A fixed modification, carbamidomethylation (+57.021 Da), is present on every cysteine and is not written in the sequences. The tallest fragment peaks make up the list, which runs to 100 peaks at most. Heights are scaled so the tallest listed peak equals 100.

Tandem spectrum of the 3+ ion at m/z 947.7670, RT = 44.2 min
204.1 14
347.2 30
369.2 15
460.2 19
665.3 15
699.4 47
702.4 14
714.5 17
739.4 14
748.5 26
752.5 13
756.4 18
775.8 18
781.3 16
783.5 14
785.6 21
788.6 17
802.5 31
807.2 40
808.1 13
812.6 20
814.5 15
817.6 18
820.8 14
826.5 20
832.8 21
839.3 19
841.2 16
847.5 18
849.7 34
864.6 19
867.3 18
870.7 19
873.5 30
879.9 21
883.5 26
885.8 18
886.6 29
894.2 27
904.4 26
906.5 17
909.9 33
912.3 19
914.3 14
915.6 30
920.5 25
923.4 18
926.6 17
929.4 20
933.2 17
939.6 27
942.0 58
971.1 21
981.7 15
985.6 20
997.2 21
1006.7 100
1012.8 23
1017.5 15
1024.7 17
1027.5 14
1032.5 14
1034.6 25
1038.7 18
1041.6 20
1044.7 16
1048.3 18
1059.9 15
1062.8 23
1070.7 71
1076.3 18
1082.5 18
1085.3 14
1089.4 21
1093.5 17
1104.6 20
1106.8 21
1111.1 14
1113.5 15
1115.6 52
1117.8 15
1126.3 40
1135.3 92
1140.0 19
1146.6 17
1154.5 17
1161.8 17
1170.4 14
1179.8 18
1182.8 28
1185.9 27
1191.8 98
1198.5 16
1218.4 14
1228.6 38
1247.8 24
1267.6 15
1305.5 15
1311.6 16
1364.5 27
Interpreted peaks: 802.5 y6+; 873.5 y7+; 1115.6 y9+; 1228.6 y10+; 1006.7 y17++; 1070.7 y18++; 1135.3 y19++; 1191.8 y20++; 909.9 y23+++; 347.2 b3+; 460.2 b4+; 702.4 b6+; 807.2 b14++; 920.5 b16++; 1126.3 y19-H2O++; 1179.8 b21-H2O++; 942.0 precursor-H2O+++
Candidate sequences:
#1 DACIIEKGEENCGHLIEAHKACMR (90%)
Modified residues: only the fixed ones | Theoretical neutral mass: 2840.2826 Da | Intensity explained: 33% | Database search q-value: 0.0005 | Protein: Cytochrome c oxidase copper chaperone (COX17, A0A6J0TGD8) | Species: Pogona vitticeps | Measured neutral mass: 2840.279 Da | Order not fixed by the main ion series: A2-C3, G8-H14, H19-R24

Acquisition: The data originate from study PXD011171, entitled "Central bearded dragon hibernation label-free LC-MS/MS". The sample under study is from Pogona vitticeps. Tissue homogenized in RIPA buffer with protease inhibitors, trypsin digestion, nanoLC C18 60 min gradient, Orbitrap Fusion Lumos positive DDA, HCD with ion-trap MS2, label-free quantification, Mascot search. Protein cleavage by trypsin. The experiment used Orbitrap Fusion Lumos as its mass spectrometer. MS2 resolution: low (0.5 m/z tolerance).